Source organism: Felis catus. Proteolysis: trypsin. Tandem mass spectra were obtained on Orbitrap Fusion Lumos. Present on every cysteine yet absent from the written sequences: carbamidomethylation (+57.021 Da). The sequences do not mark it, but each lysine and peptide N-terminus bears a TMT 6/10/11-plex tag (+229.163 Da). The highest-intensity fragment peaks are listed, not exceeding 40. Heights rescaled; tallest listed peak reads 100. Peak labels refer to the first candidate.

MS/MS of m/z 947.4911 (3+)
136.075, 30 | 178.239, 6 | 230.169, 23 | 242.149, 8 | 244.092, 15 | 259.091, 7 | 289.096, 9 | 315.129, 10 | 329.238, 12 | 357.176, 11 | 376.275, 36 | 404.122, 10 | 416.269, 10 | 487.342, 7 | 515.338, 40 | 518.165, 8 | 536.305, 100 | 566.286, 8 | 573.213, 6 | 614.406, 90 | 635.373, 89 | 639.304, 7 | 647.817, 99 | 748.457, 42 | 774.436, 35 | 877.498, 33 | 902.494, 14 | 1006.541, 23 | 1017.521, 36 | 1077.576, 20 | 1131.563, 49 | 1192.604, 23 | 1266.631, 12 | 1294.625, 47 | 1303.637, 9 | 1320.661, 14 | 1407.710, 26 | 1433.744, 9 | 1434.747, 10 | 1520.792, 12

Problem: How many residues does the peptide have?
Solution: 20 amino acid residues.

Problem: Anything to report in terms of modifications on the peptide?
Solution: No modifications to list.

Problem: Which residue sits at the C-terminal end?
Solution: The residue is lysine (K).

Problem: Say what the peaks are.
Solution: [(136.075, "Imm-Y"), (230.169, "tag ion"), (242.149, "int IQ"), (244.092, "int QD"), (259.091, "int EE"), (289.096, "int CQ"), (315.129, "int QDA"), (329.238, "b1"), (357.176, "int IQD"), (376.275, "y1"), (404.122, "int CQD"), (416.269, "b2"), (487.342, "a3"), (515.338, "b3"), (518.165, "int CQDN"), (536.305, "y2"), (614.406, "b4"), (635.373, "y3"), (748.457, "y4"), (774.436, "b5"), (877.498, "y5"), (902.494, "b6"), (1006.541, "y6"), (1017.521, "b7"), (1077.576, "y7"), (1131.563, "b8"), (1192.604, "y8"), (1266.631, "a9"), (1294.625, "b9"), (1303.637, "y9-NH3"), (1320.661, "y9"), (1407.710, "b10"), (1433.744, "y10"), (1434.747, "y10 13C"), (1520.792, "b11")]

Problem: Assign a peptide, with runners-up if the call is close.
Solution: {"VSVVCQDNYIIQDAEEIVCK": "99%"}

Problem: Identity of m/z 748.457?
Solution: m/z 748.457 is due to y4, that is, the last 4 residues (IVCK), charge 1+.